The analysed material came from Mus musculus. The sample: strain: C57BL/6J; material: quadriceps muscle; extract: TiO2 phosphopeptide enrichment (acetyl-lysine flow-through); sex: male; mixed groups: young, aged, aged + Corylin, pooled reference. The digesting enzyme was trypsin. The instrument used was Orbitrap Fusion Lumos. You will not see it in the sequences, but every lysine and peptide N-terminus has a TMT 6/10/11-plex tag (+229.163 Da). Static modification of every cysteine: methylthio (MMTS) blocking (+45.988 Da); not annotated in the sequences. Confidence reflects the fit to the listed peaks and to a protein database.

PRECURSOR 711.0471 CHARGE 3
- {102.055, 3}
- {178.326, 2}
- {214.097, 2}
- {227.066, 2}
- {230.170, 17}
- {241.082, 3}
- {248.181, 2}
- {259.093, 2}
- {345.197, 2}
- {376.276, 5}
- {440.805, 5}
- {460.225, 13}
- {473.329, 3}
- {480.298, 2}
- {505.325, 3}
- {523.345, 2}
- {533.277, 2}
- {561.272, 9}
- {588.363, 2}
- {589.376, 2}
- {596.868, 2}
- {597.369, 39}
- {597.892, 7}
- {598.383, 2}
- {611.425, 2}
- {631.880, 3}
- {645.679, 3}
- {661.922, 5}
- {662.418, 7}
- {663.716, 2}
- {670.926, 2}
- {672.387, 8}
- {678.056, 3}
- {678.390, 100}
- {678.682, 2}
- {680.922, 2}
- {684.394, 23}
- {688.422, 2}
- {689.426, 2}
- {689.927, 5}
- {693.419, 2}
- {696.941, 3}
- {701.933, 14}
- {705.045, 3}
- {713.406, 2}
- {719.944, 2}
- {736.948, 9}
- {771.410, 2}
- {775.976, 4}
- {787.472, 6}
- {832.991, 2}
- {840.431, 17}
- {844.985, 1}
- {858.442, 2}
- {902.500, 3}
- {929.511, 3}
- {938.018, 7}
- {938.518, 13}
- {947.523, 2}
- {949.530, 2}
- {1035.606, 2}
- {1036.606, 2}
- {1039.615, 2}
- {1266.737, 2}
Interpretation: DDTPLS(+79.97)PSEKFK
Probability correct: 75%
Other possibilities: DDTPLSPS(+79.97)EKFK (prob. 25%)
Same sequence; the site is what is uncertain.
Protein: Obscurin (Obscn, A2AAJ9)
Ion assignments for the first candidate: y1 (376.276), y2 (523.345), y3^2 (440.805), y4^2 (505.325), y6^2 (597.369), b1 (345.197), b2 (460.225), b3 (561.272), b5 (771.410), y6-H2O^2 (588.363), y7-H3PO4^2 (631.880), y8-H3PO4^2 (688.422), y9-H3PO4^2 (736.948), y10-H3PO4^2 (787.472), y11-H3PO4^2 (844.985), b6-H3PO4 (840.431), a3 (533.277), p-H3PO4^3 (678.390), p-H2O^3 (705.045), imm E (102.055), tag ion (230.170)